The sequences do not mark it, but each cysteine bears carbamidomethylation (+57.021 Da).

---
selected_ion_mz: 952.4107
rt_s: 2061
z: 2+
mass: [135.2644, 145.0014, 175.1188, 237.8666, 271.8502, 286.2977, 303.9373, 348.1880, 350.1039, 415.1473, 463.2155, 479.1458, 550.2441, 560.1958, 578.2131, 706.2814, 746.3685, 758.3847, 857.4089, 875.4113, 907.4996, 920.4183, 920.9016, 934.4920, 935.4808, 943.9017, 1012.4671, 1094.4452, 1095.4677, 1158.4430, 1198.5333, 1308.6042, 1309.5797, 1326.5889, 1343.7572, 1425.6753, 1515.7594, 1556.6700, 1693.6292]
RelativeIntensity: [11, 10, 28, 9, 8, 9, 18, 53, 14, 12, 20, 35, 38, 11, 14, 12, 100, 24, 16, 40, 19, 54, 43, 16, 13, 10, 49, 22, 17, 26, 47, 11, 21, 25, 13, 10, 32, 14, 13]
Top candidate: DSM[Oxidation]EVQWHEPVSDGGSK [99%]
Modifications: oxidation on M3
Monoisotopic mass: 1902.8054 Da
Mass error: +0.8 ppm
Explained intensity: 60%
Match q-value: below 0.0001
Organism: Mus musculus
Observed mass: 1902.807 Da
Ions assigned:
- y4, 348.1880
- b3, 350.1039
- b4-64, 415.1473
- y5, 463.2155
- b4, 479.1458
- y6, 550.2441
- b5-18, 560.1958
- b5, 578.2131
- b6, 706.2814
- y8, 746.3685
- y9-18, 857.4089
- y9, 875.4113
- parent-17^2+, 943.9017
- y10, 1012.4671
- b9, 1158.4430
- y11, 1198.5333
- y12-18, 1308.6042
- y12-17, 1309.5797
- y12, 1326.5889
- y13, 1425.6753

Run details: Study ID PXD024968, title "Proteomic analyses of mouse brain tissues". Taxonomy: Mus musculus. The enzyme used for digestion was trypsin. The spectra come from Q Exactive HF, and fragmentation was by HCD.